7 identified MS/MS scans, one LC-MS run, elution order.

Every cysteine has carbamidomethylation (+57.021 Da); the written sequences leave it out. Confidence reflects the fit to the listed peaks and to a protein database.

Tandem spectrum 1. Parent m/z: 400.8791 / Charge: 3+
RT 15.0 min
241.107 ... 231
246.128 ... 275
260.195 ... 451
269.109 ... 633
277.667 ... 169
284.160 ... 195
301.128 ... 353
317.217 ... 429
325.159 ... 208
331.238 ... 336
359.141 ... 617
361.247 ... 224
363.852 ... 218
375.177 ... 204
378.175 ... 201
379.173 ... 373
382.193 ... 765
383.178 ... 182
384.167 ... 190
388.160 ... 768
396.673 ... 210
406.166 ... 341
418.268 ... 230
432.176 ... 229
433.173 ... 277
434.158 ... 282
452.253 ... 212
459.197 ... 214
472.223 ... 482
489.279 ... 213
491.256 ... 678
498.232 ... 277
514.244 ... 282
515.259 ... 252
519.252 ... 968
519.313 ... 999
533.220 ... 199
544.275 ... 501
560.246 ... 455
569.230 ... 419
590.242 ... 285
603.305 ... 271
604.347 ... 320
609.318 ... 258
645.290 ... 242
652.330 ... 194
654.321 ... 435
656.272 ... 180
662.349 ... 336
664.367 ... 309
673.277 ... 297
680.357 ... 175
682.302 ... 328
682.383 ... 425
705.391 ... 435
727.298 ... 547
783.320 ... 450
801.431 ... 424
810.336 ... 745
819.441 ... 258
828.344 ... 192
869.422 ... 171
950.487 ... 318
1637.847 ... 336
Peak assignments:
y2 +LK 260.20
y3 +T 361.25
y4 +G 418.27
y5 +T 519.31
y6 +Y 682.38
y7 +H 819.44
y8 +M 950.49
y9^2 +H 544.28
b3 +LHM 382.19
b4 +H 519.25
y6-18 664.37
y7-18 801.43
b6-18^2 383.18
a4 491.26
int(HMH) 406.17
int(MHY) 432.18
int(MHYT) 533.22
int(HMHY) 569.23
ID: LHMHYTGTLK
Certainty: 0.99
Mods: none; Chemical formula: C54H85N15O14S; Calculated mass: 1199.6121 Da; Bond coverage: 8 of 9; Observed mass: 1199.615 Da

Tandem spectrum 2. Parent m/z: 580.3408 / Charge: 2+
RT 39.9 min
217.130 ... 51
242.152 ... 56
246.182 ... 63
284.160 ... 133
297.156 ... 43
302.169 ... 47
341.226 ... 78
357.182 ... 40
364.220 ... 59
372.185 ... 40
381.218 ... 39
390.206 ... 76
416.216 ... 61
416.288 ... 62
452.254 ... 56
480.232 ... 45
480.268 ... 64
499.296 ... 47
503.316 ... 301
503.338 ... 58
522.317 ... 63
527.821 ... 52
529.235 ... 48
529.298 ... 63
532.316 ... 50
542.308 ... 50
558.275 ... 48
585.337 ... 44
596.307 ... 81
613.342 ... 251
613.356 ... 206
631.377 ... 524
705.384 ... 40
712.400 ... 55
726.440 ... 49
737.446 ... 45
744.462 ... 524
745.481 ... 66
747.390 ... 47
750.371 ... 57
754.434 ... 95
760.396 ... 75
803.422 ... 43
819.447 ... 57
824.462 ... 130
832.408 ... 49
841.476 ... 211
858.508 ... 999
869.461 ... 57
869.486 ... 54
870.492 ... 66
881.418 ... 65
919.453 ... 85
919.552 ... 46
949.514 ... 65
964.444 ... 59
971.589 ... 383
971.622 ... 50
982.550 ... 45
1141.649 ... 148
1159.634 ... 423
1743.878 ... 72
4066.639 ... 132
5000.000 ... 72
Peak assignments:
y2 +VK 246.18
y4 +GI 416.29
y5 +S 503.32
y6 +Q 631.38
y7 +L 744.46
y8 +N 858.51
y9 +L 971.59
b3 +STL 302.17
b4 +N 416.22
b5 +L 529.30
y7-17^2 364.22
y8-17 841.48
y10-18^2 527.82
b3-18 284.16
int(LQ) 242.15
ID: STLNLQSGIVK
Certainty: 0.99
Mods: none; Chemical formula: C50H90N14O17; Calculated mass: 1158.6608 Da; Bond coverage: 7 of 10; Observed mass: 1158.667 Da

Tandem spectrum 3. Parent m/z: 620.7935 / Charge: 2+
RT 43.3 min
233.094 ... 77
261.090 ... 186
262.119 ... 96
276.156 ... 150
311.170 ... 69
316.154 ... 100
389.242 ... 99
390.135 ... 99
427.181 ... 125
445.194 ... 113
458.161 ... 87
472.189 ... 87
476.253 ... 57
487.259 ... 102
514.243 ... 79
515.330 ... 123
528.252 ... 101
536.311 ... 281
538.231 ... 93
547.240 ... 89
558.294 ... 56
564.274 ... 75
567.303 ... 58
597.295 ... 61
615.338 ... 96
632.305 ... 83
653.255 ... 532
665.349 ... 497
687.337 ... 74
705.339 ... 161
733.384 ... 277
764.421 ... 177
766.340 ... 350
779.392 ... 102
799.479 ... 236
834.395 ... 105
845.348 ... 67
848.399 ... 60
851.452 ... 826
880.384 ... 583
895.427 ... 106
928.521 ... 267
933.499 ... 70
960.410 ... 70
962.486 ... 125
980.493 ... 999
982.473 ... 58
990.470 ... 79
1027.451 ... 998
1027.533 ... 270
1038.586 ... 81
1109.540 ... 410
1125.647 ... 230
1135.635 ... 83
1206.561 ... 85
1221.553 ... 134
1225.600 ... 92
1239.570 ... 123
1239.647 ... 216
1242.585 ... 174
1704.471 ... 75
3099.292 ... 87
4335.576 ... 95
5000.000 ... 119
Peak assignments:
y2 +EK 276.16
y3 +I 389.24
y4 +F 536.31
y6 +ID 764.42
y7 +S 851.45
y8 +E 980.49
y9 +E 1109.54
b2 +ME 261.09
b3 +E 390.14
y8-18 962.49
a2 233.09
int(SID) 316.15
int(ESID) 445.19
ID: MEESIDFIEK
Certainty: 0.99
Mods: none; Chemical formula: C54H85N11O20S; Calculated mass: 1239.5693 Da; Bond coverage: 7 of 9; Observed mass: 1239.572 Da

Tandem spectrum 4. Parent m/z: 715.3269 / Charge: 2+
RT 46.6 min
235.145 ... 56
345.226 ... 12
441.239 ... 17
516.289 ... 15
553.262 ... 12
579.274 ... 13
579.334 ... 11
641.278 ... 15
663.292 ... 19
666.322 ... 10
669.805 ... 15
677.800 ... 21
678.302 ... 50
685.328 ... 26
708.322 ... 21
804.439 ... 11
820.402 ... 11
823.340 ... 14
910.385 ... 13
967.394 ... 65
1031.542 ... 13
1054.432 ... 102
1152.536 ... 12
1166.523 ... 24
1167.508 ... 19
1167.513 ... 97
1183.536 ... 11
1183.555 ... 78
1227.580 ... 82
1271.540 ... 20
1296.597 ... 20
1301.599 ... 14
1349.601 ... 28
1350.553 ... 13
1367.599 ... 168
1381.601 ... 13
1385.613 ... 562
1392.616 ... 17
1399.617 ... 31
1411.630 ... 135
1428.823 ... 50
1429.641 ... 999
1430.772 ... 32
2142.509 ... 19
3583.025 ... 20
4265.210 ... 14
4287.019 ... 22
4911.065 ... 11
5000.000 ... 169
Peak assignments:
y4 579.27
y5 +E 708.32
y6 +D 823.34
y7 +S 910.39
y8 +G 967.39
y9 +S 1054.43
y10 +I 1167.51
a2 235.15
prec 1429.64
ID: YVISGSDEMCLR
Certainty: 0.90
Mods: only the fixed ones; Chemical formula: C59H96N16O21S2; Calculated mass: 1428.6377 Da; Bond coverage: 7 of 11; Observed mass: 1428.639 Da

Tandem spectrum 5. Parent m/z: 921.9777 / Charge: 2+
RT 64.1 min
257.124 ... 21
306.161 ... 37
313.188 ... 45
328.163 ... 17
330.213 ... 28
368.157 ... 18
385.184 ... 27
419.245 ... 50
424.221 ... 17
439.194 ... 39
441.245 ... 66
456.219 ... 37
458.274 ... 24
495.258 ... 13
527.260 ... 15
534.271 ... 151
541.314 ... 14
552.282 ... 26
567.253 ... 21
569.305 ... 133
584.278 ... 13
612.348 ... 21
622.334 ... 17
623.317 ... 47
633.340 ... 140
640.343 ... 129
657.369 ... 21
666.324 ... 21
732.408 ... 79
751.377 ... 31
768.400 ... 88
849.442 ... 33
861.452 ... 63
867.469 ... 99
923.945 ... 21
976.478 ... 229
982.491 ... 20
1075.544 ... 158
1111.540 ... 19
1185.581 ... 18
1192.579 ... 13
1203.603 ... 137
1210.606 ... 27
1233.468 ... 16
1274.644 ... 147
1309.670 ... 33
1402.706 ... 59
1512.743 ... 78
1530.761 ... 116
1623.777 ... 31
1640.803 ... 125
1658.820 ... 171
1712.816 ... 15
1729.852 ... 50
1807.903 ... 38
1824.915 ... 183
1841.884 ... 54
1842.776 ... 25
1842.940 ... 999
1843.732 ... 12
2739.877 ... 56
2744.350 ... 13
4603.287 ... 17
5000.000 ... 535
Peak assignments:
y2 +MR 306.16
y3 +I 419.25
y4 +D 534.27
y5 +V 633.34
y6 +V 732.41
y7 +E 861.45
y8 +D 976.48
y9 +V 1075.54
y10 +Q 1203.60
y11 +A 1274.64
y12 +Q 1402.71
y13 +Q 1530.76
y14 +Q 1658.82
y15 +A 1729.85
b3 +LAQ 313.19
b4 +Q 441.25
b5 +Q 569.31
b6 +A 640.34
b7 +Q 768.40
b8 +V 867.47
b9 +D 982.49
b10 +E 1111.54
b11 +V 1210.61
b12 +V 1309.67
y13-18 1512.74
y14-18 1640.80
y15-17 1712.82
b4-17 424.22
b5-17 552.28
b6-18 622.33
b6-17 623.32
b7-17 751.38
a5 541.31
a6 612.35
prec 1842.94
int(QQ) 257.12
int(AQQ) 328.16
int(QQQ) 385.18
int(AQQQ) 456.22
ID: LAQQQAQVDEVVDIMR
Certainty: 0.99
Mods: none; Chemical formula: C77H131N23O27S; Calculated mass: 1841.9305 Da; Bond coverage: 14 of 15; Observed mass: 1841.941 Da

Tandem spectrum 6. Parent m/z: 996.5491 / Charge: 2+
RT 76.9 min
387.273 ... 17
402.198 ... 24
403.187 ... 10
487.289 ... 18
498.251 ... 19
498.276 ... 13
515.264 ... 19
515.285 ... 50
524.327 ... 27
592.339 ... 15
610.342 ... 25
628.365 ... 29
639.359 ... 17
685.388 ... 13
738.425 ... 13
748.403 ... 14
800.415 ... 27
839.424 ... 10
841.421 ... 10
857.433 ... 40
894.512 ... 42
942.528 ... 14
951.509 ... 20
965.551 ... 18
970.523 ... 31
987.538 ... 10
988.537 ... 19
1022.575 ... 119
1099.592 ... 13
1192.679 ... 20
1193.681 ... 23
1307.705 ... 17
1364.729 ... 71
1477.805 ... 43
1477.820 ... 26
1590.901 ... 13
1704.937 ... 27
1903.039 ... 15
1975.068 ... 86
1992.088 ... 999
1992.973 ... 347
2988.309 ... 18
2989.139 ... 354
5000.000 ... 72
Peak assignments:
y3 +LVR 387.27
y4 +H 524.33
y5 +D 639.36
y6 +V 738.43
y8 +GV 894.51
y9 +A 965.55
y10 +G 1022.58
y12 +GI 1192.68
y13 +D 1307.71
y14 +G 1364.73
y15 +L 1477.81
y16 +I 1590.90
y17 +N 1704.94
b4 402.20
b5 +I 515.29
b6 +L 628.37
b7 +G 685.39
b8 +D 800.42
b9 +G 857.43
b10 +I 970.52
b5-17 498.25
b9-18 839.42
a5 487.29
a10 942.53
prec-18^2 987.54
prec 1992.09
y12+i 1193.68
ID: TSVNILGDGIGAGVVDHLVR
Certainty: 0.99
Mods: none; Chemical formula: C86H146N26O28; Calculated mass: 1991.0800 Da; Bond coverage: 14 of 19; Observed mass: 1991.084 Da

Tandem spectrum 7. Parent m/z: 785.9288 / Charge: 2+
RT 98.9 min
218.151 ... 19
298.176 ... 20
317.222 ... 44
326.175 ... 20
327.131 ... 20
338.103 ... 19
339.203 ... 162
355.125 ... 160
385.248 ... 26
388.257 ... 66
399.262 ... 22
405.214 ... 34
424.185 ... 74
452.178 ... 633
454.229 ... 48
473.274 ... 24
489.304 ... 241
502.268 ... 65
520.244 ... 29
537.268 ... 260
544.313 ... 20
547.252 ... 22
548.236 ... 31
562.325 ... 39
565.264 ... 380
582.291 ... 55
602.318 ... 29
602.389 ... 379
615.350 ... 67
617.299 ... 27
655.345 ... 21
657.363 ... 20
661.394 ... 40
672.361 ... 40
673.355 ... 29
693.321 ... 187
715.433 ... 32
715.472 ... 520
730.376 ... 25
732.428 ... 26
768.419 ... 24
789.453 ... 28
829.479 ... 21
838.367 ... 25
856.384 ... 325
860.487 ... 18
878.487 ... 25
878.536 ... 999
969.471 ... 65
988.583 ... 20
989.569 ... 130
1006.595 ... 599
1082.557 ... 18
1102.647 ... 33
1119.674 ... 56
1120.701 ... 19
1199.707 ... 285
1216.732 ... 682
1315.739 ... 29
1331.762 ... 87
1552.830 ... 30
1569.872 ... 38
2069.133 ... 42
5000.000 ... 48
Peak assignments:
y2 +AK 218.15
y3 +V 317.22
y4 +A 388.26
y5 +T 489.30
y6 +I 602.39
y7 +I 715.47
y8 +Y 878.54
y9 +Q 1006.60
y10 +L 1119.67
y11 +P 1216.73
y12 +D 1331.76
b3 +[-17.0265]-QQD 355.13
b4 +P 452.18
b5 +L 565.26
b6 +Q 693.32
b7 +Y 856.38
b8 +I 969.47
b9 +I 1082.56
y9-18 988.58
y9-17 989.57
y10-17 1102.65
y11-17 1199.71
b3-17 338.10
b5-18 547.25
b5-17 548.24
b7-18 838.37
a3 327.13
a4 424.19
a5 537.27
int(DPL) 326.18
int(PLQ) 339.20
int(ITAV) 385.25
int(IITA) 399.26
int(LQY) 405.21
int(QDPL) 454.23
int(PLQY) 502.27
int(PLQYI) 615.35
ID: [-17.0265]-QQDPLQYIITAVAK
Certainty: 0.99
Mods: cyclisation to pyroglutamate on the N-terminus; Chemical formula: C72H115N17O22; Calculated mass: 1569.8403 Da; Bond coverage: 11 of 13; From protein: PDZ domain-containing protein (XAT740_LOCUS5729, A0A813WHG4); Observed mass: 1569.843 Da

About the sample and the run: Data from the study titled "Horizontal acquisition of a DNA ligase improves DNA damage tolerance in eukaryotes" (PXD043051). Organism(s): Adineta vaga. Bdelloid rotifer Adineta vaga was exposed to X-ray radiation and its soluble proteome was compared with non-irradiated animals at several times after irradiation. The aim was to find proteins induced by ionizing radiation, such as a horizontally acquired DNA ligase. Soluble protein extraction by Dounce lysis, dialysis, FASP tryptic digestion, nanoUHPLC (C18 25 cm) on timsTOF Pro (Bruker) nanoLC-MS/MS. Sample conditions: material: whole animal soluble protein extract. enzyme=trypsin. Note that the instrument was timsTOF Pro.